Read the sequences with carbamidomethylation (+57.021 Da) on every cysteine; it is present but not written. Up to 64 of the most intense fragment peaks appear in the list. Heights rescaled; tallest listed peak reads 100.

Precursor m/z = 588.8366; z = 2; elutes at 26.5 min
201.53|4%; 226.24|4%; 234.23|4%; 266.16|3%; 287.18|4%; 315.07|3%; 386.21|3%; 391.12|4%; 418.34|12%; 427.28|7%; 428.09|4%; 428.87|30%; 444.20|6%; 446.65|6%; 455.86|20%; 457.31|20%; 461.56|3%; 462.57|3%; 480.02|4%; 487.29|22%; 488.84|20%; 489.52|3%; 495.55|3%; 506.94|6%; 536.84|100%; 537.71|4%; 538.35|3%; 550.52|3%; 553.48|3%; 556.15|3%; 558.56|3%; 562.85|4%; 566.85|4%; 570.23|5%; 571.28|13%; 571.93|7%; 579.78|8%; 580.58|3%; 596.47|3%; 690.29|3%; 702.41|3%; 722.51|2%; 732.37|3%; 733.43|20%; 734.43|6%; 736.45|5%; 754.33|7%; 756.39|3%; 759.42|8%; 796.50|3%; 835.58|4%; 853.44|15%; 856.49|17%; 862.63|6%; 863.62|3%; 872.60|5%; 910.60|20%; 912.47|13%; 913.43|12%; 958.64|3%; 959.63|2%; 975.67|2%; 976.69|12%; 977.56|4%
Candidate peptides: {"AENEFVTVK[Label:13C(6)]K[Label:13C(6)]": "99%"}
Intensity explained: 22%
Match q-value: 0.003
Precursor neutral mass: 1175.659 Da
Stretches of unproven order: A1-E2, F5-V6, V8-K10
Ion assignments: y4 (487.29), y8^2 (488.84), y6 (733.43), y8 (976.69), b4-NH3 (427.28), y7 (862.63), b4 (444.20), y6 13C (734.43), y8 13C (977.56), b3 (315.07), y7 13C (863.62), b6 (690.29), y8-H2O (958.64), y3 (386.21)

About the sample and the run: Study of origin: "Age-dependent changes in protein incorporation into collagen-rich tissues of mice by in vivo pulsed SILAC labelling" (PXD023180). The sample was taken from Mus musculus. Bone/cartilage: DTT/IAA, 4 M GuHCl, trypsin; plasma and cryomilled skin: urea/SDS extraction, methanol/chloroform precipitation, trypsin; C18 SPE. Nano-LC (50 cm EASY-Spray, 60 min gradient) on Orbitrap Fusion Lumos or Q Exactive HF. Sample details: treatment: pulsed SILAC heavy lysine diet. Enzyme used for proteolysis: trypsin. The technique used to fragment the peptides was CID. Fragments were measured at unit resolution, so match them within 0.5 m/z.